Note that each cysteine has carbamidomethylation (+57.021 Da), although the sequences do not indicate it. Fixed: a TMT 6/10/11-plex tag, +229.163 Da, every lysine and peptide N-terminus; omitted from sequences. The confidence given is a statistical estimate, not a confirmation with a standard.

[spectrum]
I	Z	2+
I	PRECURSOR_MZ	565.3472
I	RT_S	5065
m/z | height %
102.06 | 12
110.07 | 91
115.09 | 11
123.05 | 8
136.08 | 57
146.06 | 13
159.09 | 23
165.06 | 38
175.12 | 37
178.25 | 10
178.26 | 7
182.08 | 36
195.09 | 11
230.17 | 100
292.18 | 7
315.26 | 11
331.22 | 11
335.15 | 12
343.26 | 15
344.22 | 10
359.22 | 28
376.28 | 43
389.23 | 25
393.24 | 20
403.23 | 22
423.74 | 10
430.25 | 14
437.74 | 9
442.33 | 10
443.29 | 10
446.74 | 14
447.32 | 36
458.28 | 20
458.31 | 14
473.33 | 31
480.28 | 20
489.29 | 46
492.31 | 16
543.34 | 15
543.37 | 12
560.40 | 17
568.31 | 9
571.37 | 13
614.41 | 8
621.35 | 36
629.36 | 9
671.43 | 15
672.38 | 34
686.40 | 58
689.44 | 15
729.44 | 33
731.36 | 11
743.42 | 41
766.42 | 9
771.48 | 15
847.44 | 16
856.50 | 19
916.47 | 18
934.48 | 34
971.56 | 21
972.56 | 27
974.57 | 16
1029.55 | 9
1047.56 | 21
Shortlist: {"EAIEALVR": "firm, 99%"}
Modifications: only the fixed ones
Elemental formula: C47[13C]4H89N12[15N]O15
Precursor mass error: +8.2 ppm
Bond coverage: 7 of 7
Protein match: Transcriptional regulator, GntR family (Dhaf_0194, B8FZH9)
Protein's organism: Desulfitobacterium hafniense
Residues whose order the peaks leave open: none
Ion assignments: 175.12 (y1 +R); 458.31 (y4 +ALV); 771.48 (y7 +AIE); 359.22 (b1 +E); 430.25 (b2 +A); 543.34 (b3 +I); 672.38 (b4 +E); 743.42 (b5 +A); 856.50 (b6 +L); 331.22 (a1); 102.06 (immonium E); 230.17 (whole tag)

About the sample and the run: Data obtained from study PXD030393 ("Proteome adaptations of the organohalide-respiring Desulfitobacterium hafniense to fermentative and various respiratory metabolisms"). Biological source: Desulfitobacterium hafniense DCB-2. The proteins were cleaved with trypsin. Fragmentation by HCD; spectra measured on Orbitrap Fusion Lumos.